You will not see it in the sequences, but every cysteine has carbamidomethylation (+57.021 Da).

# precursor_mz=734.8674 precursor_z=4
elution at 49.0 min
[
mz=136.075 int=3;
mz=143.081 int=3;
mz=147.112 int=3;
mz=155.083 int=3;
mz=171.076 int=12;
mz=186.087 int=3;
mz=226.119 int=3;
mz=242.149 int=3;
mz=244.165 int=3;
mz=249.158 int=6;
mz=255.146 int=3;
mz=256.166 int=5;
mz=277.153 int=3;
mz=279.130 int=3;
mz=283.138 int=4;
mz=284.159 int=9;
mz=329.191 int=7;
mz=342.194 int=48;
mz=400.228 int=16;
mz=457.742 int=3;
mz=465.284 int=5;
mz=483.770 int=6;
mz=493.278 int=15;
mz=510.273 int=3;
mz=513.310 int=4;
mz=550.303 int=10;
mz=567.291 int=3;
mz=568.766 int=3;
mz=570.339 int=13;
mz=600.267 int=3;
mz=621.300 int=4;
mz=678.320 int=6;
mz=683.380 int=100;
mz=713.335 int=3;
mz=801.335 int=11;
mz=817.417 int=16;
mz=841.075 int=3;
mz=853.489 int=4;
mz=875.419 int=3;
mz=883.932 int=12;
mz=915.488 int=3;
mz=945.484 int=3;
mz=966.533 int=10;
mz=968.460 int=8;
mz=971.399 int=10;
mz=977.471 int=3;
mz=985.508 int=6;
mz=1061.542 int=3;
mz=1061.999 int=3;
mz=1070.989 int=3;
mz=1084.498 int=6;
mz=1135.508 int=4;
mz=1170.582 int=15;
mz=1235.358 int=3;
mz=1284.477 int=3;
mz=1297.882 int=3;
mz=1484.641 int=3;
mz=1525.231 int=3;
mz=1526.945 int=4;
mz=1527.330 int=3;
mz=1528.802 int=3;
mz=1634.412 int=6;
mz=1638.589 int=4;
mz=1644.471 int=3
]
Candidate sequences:
1. GPAGPIGPP(+15.99)GPAGQP(+15.99)GDKGEGGSP(+15.99)GLP(+15.99)GIAGPR: 0.70
2. another sequence or form: 0.30
Precursor neutral mass: 2935.440 Da
Assignments: y7 (683.38) | y7^2+ (342.19) | b10 (817.42) | y4 (400.23) | b14 (1170.58) | b6 (493.28) | y6 (570.34) | y19^2+ (883.93) | internal-P(+15.99)G (171.08) | b7 (550.30) | y10 (966.53) | internal-P(+15.99)GL (284.16) | y3 (329.19) | y10^2+ (483.77) | b12 (985.51) | y5 (513.31) | b4 (283.14) | y9 (853.49) | b25-H2O^2+ (1062.00) | y19-NH3^2+ (875.42) | b3 (226.12) | b25^2+ (1070.99) | internal-GQ (186.09) | internal-GIA (242.15) | internal-P(+15.99)G-CO (143.08) | y6-NH3^2+ (277.15) | b2 (155.08) | y2-NH3 (255.15)

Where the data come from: The protease used was trypsin. Analysis was carried out on LTQ Orbitrap Velos.